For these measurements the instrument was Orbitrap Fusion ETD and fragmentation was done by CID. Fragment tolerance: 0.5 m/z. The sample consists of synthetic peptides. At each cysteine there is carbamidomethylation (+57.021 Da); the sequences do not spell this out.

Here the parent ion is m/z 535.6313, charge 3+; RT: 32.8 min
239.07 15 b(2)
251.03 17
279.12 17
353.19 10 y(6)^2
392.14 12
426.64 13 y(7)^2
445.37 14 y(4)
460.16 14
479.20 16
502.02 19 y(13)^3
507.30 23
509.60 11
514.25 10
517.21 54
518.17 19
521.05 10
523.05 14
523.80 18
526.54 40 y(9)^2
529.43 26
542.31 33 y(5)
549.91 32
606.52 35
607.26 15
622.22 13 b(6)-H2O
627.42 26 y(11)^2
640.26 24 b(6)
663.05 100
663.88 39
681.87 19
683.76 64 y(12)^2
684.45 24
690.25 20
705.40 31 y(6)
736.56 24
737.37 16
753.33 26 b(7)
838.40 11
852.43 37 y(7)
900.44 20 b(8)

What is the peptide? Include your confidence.
THISNSLFYPLGKK (confidence 99%)

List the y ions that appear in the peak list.
y4, y5, y6, y7, y9, y11, y12 and y13.

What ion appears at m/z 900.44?
The peak at m/z 900.44 is b(8): the first 8 residues (THISNSLF), charge 1+.

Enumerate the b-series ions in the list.
b2, b6, b7 and b8.